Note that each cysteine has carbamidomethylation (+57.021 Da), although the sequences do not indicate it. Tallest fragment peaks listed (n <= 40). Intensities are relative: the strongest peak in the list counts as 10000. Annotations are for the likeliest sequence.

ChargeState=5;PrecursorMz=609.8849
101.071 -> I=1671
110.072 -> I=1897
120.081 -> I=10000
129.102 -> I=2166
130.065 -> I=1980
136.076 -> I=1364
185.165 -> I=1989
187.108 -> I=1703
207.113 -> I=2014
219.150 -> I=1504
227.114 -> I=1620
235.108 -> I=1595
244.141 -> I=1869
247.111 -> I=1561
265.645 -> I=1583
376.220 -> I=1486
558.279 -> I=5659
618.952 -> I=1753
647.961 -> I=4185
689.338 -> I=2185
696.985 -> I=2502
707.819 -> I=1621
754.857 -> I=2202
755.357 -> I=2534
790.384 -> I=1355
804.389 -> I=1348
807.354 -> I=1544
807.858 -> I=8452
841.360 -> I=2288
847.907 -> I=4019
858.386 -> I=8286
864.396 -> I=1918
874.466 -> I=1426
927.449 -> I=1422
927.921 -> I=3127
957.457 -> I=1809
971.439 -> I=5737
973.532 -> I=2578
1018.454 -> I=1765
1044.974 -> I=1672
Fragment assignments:
376.22,y3 +TQK
790.38,y6 +NHY
927.45,y7 +H
689.34,y11^2
754.86,y12^2 +M
804.39,y13^2 +V
847.91,y14^2 +S
927.92,y15^2 +C
618.95,y15^3
971.44,y16^2 +S
647.96,y16^3
1044.97,y17^2 +F
696.99,y17^3
244.14,b2 +SR
558.28,b4 +WQ
858.39,b7 +EGN
957.46,b8 +V
129.10,y1-H2O
227.11,b2-NH3
841.36,b7-NH3
187.11,internal-SV
207.11,internal-FS-CO
235.11,internal-FS
101.07,imm Q
110.07,imm H
120.08,imm F
136.08,imm Y
755.36,y12^2+i
Plausible peptides:
  SRWQEGNVFSCSVMHEALHNHYTQK (uncertain)
  SRWQQGN(deam)VFSCSVMHEALHNHYTQK (outside chance)
  SRWQQ(deam)GNVFSCSVMHEALHNHYTQK (outside chance)
Precursor neutral mass: 3044.388 Da

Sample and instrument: The sample was prepared from Homo sapiens. The sample: material: stimulated saliva; extract: LysC and trypsin digest; method: nano-LC C18 reversed phase, Q Exactive HF, top12 DDA HCD. Peptides were generated by digestion with trypsin. Frag. method: HCD.